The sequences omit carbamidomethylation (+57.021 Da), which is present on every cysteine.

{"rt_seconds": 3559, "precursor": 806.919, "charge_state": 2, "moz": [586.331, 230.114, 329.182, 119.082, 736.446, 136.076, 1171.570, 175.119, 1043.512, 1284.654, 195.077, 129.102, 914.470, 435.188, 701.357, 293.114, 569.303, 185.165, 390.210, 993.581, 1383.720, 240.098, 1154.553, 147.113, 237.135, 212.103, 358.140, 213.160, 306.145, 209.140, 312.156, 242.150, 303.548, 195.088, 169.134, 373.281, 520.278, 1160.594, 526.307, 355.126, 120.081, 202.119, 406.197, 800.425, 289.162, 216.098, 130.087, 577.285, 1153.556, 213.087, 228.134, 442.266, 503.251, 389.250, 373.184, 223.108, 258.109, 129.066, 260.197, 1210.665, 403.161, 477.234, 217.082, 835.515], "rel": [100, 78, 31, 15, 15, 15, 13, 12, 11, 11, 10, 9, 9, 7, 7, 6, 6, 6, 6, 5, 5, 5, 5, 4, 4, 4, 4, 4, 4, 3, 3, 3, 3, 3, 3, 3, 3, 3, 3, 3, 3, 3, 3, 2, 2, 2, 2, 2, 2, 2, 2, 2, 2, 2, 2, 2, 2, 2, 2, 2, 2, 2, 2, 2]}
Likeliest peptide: TQVIQENVDPVTNR (near certain, 99%)
Modified residues: none | Intensity explained: 69% | Backbone bonds with an ion: 11 of 13 | Taxon: Staphylococcus aureus
Annotated peaks:
586.331: y5
230.114: b2
329.182: b3
1171.570: y10
175.119: y1
1043.512: y9
1284.654: y11
914.470: y8
701.357: y6
569.303: y5-NH3
185.165: int(VI-CO)
390.210: y3
1383.720: y12
240.098: int(QE-H2O)
1154.553: y10-NH3
212.103: b2-H2O
213.160: int(VI)
312.156: b3-NH3
242.150: int(IQ)
202.119: a2
800.425: y7
289.162: y2
216.098: int(TN)
577.285: y10-H2O++
1153.556: y10-H2O
213.087: b2-NH3
228.134: int(QV)
442.266: b4
373.184: y3-NH3
258.109: int(QE)

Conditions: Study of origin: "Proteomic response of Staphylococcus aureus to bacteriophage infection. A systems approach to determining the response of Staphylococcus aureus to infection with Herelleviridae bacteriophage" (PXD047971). Taxonomy: Staphylococcus aureus. The study asks how a phage-resistant clinical Staphylococcus aureus strain of sequence type 239 responds to infection with a Herelleviridae phage. Exponential cultures were either infected with phage vB_SauM-515A1 at MOI 10 or left uninfected for 30 min, in three biological replicates, and analysed by proteomics alongside transcriptomics. Protease: trypsin. The instrument was Q Exactive HF.